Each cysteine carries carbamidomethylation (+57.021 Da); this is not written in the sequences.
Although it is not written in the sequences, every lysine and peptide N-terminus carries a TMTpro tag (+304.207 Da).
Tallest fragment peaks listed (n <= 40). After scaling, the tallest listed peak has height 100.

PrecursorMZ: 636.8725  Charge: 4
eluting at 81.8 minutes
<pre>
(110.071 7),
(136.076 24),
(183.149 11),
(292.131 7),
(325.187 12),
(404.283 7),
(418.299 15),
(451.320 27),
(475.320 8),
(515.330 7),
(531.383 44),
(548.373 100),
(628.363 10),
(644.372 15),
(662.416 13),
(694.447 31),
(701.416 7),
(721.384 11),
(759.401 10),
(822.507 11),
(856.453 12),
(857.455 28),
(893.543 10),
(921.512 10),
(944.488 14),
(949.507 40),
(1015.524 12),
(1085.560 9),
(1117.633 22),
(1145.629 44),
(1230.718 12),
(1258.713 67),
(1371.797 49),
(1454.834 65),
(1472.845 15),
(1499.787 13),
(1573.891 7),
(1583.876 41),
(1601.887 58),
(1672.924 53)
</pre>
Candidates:
1. VAPEE[-18.0106]HPVLLTEAPLNPK, high, 85%
Molecular formula: C105[13C]14H192N24[15N]4O32; Monoisotopic mass: 2543.4609 Da; Precursor mass error: +0.0 ppm; Intensity explained: 69%; Bonds covered: 13 of 17; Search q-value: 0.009; Residues the ladder does not order: P3-E4, E5-H6, P7-V8, P14-L15
Annotation:
451.320,y_1
548.373,y_2
662.416,y_3
404.283,b_1
475.320,b_2
701.416,b_4
949.507,b_6
1145.629,b_8
1258.713,b_9
1371.797,b_10
1472.845,b_11
1601.887,b_12
1672.924,b_13
1454.834,b_11-18
1583.876,b_12-18
921.512,a_6
1117.633,a_8
1230.718,a_9
1573.891,a_12
325.187,internal PLN
110.071,immonium H

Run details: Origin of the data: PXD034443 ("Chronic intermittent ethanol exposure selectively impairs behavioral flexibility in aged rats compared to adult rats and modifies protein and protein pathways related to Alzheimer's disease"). Source organism: Rattus norvegicus. Enzyme used for proteolysis: trypsin. Instrument | Q Exactive HF.